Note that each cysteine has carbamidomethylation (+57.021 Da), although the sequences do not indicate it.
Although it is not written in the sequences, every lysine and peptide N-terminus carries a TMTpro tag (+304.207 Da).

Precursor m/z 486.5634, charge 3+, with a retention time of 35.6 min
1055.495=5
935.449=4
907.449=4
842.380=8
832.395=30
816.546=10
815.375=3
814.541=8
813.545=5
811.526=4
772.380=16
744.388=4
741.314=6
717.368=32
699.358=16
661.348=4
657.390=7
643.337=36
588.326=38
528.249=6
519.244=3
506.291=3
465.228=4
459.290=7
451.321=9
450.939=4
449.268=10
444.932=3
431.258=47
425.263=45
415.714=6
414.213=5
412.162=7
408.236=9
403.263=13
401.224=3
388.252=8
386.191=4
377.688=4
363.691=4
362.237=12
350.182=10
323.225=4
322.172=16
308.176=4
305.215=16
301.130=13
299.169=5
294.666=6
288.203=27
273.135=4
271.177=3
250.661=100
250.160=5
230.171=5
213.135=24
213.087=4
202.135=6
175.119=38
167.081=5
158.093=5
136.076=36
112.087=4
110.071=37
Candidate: GS[Phospho]PDEYHLR
Est. probability: 0.99
Theoretical neutral mass: 1456.6672 Da | Matched intensity: 63% | Cleavages seen: 8 of 8 | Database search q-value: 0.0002 | Protein match: E3 ubiquitin-protein ligase RNF168 (RNF168, Q8IYW5) | Taxon: Homo sapiens | Measured neutral mass: 1456.668 Da | Order taken from the database: none
Annotated peaks: 431.258: b2-H3PO4, 425.263: y3, 588.326: y4, 175.119: y1, 110.071: Imm-H, 136.076: Imm-Y, 643.337: b4-H3PO4, 717.368: y5, 832.395: y6, 288.203: y2, 213.135: y3²⁺, 305.215: cleaved tag, 772.380: b5-H3PO4, 699.358: y5-H2O, 301.130: int. YH, 362.237: b1, 350.182: y5-H2O²⁺, 408.236: y3-NH3, 294.666: y4²⁺, 741.314: b4, 414.213: int. YHL, 158.093: y1-NH3, 213.087: int. PD, 465.228: y7²⁺, 935.449: b6-H3PO4, 112.087: Imm-R-NH3, 273.135: int. YH-CO, 271.177: y2-NH3, 815.375: y6-NH3

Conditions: The biological material was derived from Homo sapiens. CSK lysis, reduction/alkylation, LysC/trypsin digestion, TMTpro 16plex labelling, pooling, high pH reversed-phase fractionation, Fe-NTA phosphopeptide enrichment; nanoLC on Aurora C18, 100 min gradient, Orbitrap Exploris 480 turboTMTpro, HCD. Sample conditions: strain: HEC-50B; material: cells; time: 12 days culture; extract: phosphopeptides (Fe-NTA enrichment); mixed conditions: wild type and MAPK14 knockout, 2D monolayer and 3D spheroid; fraction: 3. Proteins were proteolysed with trypsin. MS instrument: Orbitrap Exploris 480 | fragmentation: HCD.